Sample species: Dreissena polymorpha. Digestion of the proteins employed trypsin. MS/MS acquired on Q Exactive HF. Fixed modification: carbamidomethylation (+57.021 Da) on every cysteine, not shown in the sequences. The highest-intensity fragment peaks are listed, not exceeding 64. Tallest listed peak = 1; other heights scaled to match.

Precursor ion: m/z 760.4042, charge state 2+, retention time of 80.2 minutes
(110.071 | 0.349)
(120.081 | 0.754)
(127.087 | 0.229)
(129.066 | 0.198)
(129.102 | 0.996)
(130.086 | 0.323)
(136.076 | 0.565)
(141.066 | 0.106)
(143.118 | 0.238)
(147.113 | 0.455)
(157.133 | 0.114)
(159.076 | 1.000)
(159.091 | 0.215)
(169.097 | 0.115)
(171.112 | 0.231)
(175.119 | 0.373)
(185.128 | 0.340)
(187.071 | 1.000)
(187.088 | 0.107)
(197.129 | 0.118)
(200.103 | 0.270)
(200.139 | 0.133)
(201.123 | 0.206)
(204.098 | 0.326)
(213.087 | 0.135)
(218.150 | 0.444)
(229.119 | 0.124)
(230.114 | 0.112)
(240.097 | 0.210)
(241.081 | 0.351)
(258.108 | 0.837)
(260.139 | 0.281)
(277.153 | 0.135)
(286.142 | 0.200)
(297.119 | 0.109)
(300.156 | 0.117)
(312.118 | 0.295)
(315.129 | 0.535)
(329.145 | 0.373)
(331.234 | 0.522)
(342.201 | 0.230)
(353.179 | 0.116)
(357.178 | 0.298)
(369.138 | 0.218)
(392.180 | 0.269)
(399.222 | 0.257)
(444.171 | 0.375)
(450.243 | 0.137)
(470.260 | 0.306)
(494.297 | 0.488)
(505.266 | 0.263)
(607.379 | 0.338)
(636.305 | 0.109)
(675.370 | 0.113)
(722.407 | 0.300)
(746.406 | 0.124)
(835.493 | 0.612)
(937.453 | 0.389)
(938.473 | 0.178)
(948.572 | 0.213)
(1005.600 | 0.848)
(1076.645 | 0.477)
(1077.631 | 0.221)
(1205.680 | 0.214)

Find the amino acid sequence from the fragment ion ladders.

Since the precursor at m/z 760.4042 has charge 2+, its neutral mass is 1518.794 Da.

With water plus a proton (19.018) as the starting point, the y ladder from the C-terminus reads:
y1 147.113: +128.095 = K
y2 218.150: +71.037 = A
y3 331.234: +113.084 = L/I
y4 494.297: +163.063 = Y
y5 607.379: +113.082 = L/I
y6 722.407: +115.028 = D
y7 835.493: +113.086 = L/I
y8 948.572: +113.079 = L/I
y9 1005.600: +57.028 = G
y10 1076.645: +71.045 = A
y11 1205.680: +129.035 = E
Interval from the last y ion to the full peptide (MH+): 314.12 = a gap consistent with Q + W

b ions read from the N-terminal end; the starting point is a proton (1.007):
b(n) 187.071: +186.064 = a gap consistent with W, or A + D, or E + G
b(n) 315.129: +128.058 = Q
b(n) 444.171: +129.042 = E

From these steps alone: <186.064>QEAGLLDLYLAK. Any L could be I.

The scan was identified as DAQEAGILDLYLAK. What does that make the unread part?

DA weighs 186.064, for the gap of 186.064.
Whole peptide: calculated 1518.793 Da, measured 1518.794.

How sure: 99%
Fragment ions:
147.113,y1
218.150,y2
331.234,y3
494.297,y4
607.379,y5
722.407,y6
835.493,y7
948.572,y8
1005.600,y9
1076.645,y10
1205.680,y11
187.071,b2
315.129,b3
444.171,b4
129.102,y1-H2O
130.086,y1-NH3
200.139,y2-H2O
201.123,y2-NH3
297.119,b3-H2O
159.076,a2
129.066,int AG
143.118,int GI-CO
157.133,int LA-CO
171.112,int GI
185.128,int LA
200.103,int AQ
229.119,int LD
230.114,int QE-CO
240.097,int QE-H2O
258.108,int QE
277.153,int LY
329.145,int AQE
342.201,int ILD
392.180,int DLY
399.222,int GILD
505.266,int LDLY
136.076,immonium Y